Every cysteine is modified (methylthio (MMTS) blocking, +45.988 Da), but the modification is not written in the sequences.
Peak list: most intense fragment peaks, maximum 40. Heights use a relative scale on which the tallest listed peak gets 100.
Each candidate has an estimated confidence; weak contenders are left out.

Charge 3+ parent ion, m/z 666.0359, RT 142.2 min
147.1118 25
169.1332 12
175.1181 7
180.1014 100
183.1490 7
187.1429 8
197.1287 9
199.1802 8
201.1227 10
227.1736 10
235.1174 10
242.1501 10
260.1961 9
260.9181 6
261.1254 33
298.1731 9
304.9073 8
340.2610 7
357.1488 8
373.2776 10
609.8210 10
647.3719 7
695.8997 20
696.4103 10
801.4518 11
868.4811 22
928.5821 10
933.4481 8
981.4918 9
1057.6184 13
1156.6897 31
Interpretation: LM[Oxidation]TPFPHVETVNIQLLK
How sure: high
Molecular formula: C92H150N22O25S
Precursor mass error: -0.2 ppm
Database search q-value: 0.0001
Protein match: Tricalbin-1 (TCB1, Q12466)
Species: Saccharomyces cerevisiae
Observed mass: 1995.086 Da
Residues whose order the peaks leave open: L1-M2, T3-F5, T10-Q14
Peaks accounted for: b2 = 261.1254; y10 = 1156.6897; y1 = 147.1118; y15 2+ = 868.4811; y12 2+ = 695.8997; y9 = 1057.6184; y8 = 928.5821; y3 = 373.2776; internal TV = 201.1227; internal IQ = 242.1501; internal PH = 235.1174; internal LL = 227.1736; b2-CH4SO = 197.1287; b3-CH4SO = 298.1731; y2 = 260.1961; internal LL-CO = 199.1802; y3 2+ = 187.1429; y11 2+ = 647.3719

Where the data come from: Sample species: Saccharomyces cerevisiae. Sample details: material: whole cell lysate, affinity pulldown eluate; medium: YPD; time: mid-exponential phase. Proteolytic enzyme: trypsin. Acquisition was done on Q Exactive.